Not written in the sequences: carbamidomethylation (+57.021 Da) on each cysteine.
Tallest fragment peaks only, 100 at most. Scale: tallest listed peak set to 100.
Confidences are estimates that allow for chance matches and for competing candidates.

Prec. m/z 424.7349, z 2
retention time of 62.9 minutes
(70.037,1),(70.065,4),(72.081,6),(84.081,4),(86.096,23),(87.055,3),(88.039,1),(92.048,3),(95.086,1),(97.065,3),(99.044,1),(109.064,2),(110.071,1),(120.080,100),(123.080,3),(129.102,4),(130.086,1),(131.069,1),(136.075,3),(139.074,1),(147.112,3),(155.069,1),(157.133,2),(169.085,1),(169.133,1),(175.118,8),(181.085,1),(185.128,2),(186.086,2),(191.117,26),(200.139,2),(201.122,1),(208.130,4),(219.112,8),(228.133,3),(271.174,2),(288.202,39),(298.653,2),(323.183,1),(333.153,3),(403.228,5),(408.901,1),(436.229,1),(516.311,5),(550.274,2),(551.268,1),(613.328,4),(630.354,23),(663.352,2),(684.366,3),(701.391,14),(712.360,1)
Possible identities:
* FANLDIR [confident]
PTMs: none | Theoretical neutral mass: 847.4552 Da | Neutral mass: 847.455 Da | Order taken from the database: none
Assignments: 86.096 = immonium L/I; 87.055 = immonium N; 88.039 = immonium D; 120.080 = immonium F; 175.118 = y1+; 186.086 = internal AN; 191.117 = a2+; 200.139 = internal NL-CO; 219.112 = b2+; 228.133 = internal NL; 271.174 = y2-NH3+; 288.202 = y2+; 333.153 = b3+; 403.228 = y3+; 516.311 = y4+; 613.328 = y5-NH3+; 630.354 = y5+; 684.366 = y6-NH3+; 701.391 = y6+

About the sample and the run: Metaproteomics of free-living bacterioplankton (0.2–3 µm) during a North Sea spring phytoplankton bloom, sampled at 7 am and 9 pm on three consecutive days to resolve semi-diurnal changes, plus single morning samples six days before and four days after to capture longer-term changes. Each filter was analysed in replicate by gel fractionation LC-MS/MS. Proteins were cut into peptides with trypsin. Peptides were fragmented with HCD and the spectra were recorded on Q Exactive.